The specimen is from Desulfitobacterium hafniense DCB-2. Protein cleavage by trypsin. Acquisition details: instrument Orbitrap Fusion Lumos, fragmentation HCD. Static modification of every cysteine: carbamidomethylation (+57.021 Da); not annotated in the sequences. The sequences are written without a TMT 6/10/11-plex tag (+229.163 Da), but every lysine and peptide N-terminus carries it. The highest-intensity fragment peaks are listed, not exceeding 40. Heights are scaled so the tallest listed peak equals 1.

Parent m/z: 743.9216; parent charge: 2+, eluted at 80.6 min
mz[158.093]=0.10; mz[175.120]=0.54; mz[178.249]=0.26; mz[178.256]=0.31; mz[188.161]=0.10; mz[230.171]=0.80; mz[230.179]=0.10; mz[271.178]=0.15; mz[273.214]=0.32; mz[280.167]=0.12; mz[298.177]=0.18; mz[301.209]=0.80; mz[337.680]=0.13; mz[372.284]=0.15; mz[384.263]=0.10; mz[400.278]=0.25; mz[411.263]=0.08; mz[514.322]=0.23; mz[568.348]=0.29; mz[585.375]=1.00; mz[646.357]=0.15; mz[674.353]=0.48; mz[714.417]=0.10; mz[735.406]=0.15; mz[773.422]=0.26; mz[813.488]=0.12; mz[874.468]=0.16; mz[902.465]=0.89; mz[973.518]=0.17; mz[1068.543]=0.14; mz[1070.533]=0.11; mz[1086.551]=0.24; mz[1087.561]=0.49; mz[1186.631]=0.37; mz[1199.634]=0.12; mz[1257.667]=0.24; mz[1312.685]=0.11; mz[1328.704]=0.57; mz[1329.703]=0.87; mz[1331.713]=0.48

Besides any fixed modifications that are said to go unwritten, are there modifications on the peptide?
No.

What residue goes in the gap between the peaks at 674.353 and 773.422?
It works out to 99.069, which fits valine (V) (residue mass 99.068).

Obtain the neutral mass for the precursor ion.
Result 1485.829 Da; calc: (m/z − 1.00728) × 2.

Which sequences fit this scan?
AVNCVEPSLIR
Probability: 99%

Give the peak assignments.
  585.375 y5
  902.465 b6
  230.171 whole tag
  301.209 b1
  175.120 y1
  1087.561 y9
  674.353 b4
  1186.631 y10
  273.214 a1
  568.348 y5-NH3
  773.422 b5
  400.278 b2
  1086.551 b8
  514.322 b3
  298.177 internal PSL
  973.518 y8
  874.468 a6
  271.178 y2-NH3
  646.357 a4
  372.284 a2
  735.406 precursor-NH3(2+)
  1068.543 b8-H2O
  1199.634 b9
  280.167 internal PSL-H2O
  813.488 y7
  1070.533 y9-NH3
  714.417 y6
  158.093 y1-NH3
  384.263 y3-NH3
  411.263 internal PSLI

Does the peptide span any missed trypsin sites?
Zero.

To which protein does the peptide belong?
Metal-dependent carboxypeptidase (Dhaf_2889, B8FXJ3), residues 339 to 349.

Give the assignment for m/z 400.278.
m/z 400.278 is due to b2, that is, the first 2 residues (AV), charge 1+.

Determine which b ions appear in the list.
b1, b2, b3, b4, b5, b6, b8 and b9.